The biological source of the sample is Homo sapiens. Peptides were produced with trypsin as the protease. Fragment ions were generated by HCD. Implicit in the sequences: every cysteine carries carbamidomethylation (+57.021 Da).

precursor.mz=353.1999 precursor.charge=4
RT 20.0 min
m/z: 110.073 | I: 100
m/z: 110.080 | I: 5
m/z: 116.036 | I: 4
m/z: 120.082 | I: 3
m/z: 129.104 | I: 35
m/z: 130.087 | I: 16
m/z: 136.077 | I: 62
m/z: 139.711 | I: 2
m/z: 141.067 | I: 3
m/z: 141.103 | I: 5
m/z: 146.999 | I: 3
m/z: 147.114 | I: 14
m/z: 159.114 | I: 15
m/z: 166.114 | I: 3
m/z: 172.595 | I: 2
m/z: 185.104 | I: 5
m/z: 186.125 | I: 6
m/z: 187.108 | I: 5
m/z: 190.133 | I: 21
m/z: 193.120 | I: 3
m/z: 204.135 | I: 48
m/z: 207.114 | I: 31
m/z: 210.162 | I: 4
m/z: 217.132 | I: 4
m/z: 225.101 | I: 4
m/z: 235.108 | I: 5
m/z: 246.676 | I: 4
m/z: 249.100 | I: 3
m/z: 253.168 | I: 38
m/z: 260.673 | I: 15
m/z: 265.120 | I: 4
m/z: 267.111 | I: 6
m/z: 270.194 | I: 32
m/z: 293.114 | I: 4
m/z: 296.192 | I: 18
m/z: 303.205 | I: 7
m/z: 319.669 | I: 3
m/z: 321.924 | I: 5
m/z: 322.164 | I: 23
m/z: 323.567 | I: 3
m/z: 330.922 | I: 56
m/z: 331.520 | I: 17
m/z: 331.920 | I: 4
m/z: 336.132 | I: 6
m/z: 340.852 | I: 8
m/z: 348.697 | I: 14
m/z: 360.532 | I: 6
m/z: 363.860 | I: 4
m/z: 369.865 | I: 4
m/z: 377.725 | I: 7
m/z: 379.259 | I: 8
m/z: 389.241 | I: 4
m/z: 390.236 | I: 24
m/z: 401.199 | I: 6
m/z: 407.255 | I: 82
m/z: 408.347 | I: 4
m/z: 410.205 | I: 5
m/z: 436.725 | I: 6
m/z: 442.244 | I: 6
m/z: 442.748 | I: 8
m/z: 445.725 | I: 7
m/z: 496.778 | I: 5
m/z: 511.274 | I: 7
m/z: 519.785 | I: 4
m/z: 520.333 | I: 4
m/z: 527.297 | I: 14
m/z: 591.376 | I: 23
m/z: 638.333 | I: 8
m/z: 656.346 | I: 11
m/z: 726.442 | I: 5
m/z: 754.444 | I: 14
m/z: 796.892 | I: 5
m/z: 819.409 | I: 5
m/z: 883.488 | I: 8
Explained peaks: H immonium at 110.073, b(3) at 407.255, Y immonium at 136.077, y(2) at 204.135, b(2)-NH3 at 253.168, y(1)-H2O at 129.104, b(2) at 270.194, internal AY-CO at 207.114, y(4) at 390.236, b(5) at 591.376, b(5)++ at 296.192, y(1)-NH3 at 130.087, b(4)++ at 260.673, b(6) at 754.444, y(5) at 527.297, prec-H2O++++ at 348.697, y(1) at 147.114, y(6) at 656.346, b(7) at 883.488, b(8)+++ at 340.852, a(3) at 379.259, y(6)-H2O at 638.333, y(3) at 303.205, b(6)++ at 377.725, y(8)++ at 445.725, y(8)-H2O++ at 436.725, y(7)-H2O++ at 401.199, internal EH at 267.111, b(7)++ at 442.244, y(2)-H2O at 186.125, a(6) at 726.442, internal AY at 235.108, y(7)++ at 410.205, y(7) at 819.409, y(2)-NH3 at 187.108, b(4) at 520.333, internal YE-CO at 265.120, internal HS at 225.101, internal YE at 293.114, b(3)-H2O at 389.241, b(9)+++ at 369.865, y(6)-H2O++ at 319.669, internal EH-H2O at 249.100
Candidate: IRHLAYEHSVGK (0.99)
Theoretical neutral mass: 1408.7575 Da
Intensity explained: 75%
Protein match: Perilipin-5 (PLIN5, Q00G26)
Protein's organism: Homo sapiens
Precursor neutral mass: 1408.770 Da
Order taken from the database: I1-R2